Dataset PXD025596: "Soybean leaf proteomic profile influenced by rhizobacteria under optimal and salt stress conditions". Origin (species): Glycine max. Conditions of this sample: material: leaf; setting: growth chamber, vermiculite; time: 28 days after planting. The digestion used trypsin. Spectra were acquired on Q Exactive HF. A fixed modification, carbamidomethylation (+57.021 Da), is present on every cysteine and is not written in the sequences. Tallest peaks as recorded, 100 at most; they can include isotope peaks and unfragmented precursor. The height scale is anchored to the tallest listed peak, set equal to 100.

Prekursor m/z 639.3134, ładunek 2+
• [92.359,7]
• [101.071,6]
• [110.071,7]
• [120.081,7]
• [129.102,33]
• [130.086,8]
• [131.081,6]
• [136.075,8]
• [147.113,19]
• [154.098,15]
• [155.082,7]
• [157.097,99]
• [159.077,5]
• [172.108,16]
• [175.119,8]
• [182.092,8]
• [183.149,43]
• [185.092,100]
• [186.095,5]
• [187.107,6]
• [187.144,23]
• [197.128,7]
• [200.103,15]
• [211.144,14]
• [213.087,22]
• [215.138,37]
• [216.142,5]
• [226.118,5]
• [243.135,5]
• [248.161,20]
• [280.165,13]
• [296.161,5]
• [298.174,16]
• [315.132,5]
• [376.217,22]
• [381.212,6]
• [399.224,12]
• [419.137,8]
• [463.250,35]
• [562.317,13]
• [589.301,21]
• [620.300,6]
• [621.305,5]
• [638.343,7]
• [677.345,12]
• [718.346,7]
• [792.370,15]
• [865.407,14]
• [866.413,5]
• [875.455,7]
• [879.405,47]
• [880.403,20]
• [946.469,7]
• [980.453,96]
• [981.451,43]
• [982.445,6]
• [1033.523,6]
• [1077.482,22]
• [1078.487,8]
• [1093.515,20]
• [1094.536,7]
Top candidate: SPITSDDVSGATK
Confidence in the match: 0.99
Explained intensity: 72%
From protein: Peptidase S9 prolyl oligopeptidase catalytic domain-containing protein (LOC100794040, K7MQY6)
Location: 18-30
Species: Glycine max
Stretches of unproven order: S1-P2, G10-A11
Labelled peaks: y_1+ 147.113; y_2+ 248.161; y_4+ 376.217; y_5+ 463.250; y_6+ 562.317; y_7+ 677.345; y_8+ 792.370; y_9+ 879.405; y_10+ 980.453; b_2+ 185.092; b_3+ 298.174; b_4+ 399.224; y_1-H2O+ 129.102; y_1-NH3+ 130.086; b_3-H2O+ 280.165; b_4-H2O+ 381.212; a_2+ 157.097; int PI-CO 183.149; int VS 187.107; int IT-CO 187.144; int IT-H2O 197.128; int PI 211.144; int IT 215.138; int TSDD 419.137; b_2+ isotope 186.095; int IT isotope 216.142; y_9+ isotope 880.403; y_10+ isotope 981.451